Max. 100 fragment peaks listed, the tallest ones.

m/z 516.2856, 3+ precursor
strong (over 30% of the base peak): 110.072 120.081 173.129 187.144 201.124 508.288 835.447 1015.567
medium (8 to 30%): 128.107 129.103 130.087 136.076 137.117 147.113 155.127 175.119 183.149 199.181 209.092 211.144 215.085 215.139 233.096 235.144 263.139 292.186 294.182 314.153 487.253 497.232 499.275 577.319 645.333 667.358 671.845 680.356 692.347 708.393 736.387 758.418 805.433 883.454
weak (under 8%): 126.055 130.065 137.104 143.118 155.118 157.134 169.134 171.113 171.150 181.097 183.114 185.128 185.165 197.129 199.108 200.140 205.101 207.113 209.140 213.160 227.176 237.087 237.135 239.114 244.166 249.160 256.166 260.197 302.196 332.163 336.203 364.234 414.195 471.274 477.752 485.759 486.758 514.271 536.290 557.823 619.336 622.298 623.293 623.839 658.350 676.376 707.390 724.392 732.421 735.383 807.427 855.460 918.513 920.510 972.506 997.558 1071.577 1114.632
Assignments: {"155.127": "y1 +K(+8.01)", "292.186": "y2 +H", "577.319": "y5 +GID", "692.347": "y6 +D", "805.433": "y7 +I", "918.513": "y8 +I", "1015.567": "y9 +P", "508.288": "y9²⁺", "1114.632": "y10 +V", "557.823": "y10²⁺", "201.124": "b2 +TV", "332.163": "b3 +M", "137.117": "y1-H2O", "997.558": "y9-H2O", "183.114": "b2-H2O", "314.153": "b3-H2O", "514.271": "b5-H2O", "173.129": "a2", "110.072": "immonium H"}
Proposed peptide: TVMTVPIIDGIDHK(+8.01) (confident)
Molecular formula: C62[13C]6H115N15[15N]2O21S; Theoretical neutral mass: 1545.8316 Da; Precursor error: +2.2 ppm; Explained intensity: 32%; Bond coverage: 10 of 13; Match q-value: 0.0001; Taxon: Drosophila melanogaster; Measured neutral mass: 1545.835 Da

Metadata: Sample organism: Drosophila melanogaster. The sample: strain: S2R+; material: cells; silac mix: Hakai knockdown (heavy) vs lacZ control knockdown (light), forward. The peptides result from digestion with trypsin. The fragmentation method was HCD, and the measurements were made on Q Exactive Plus.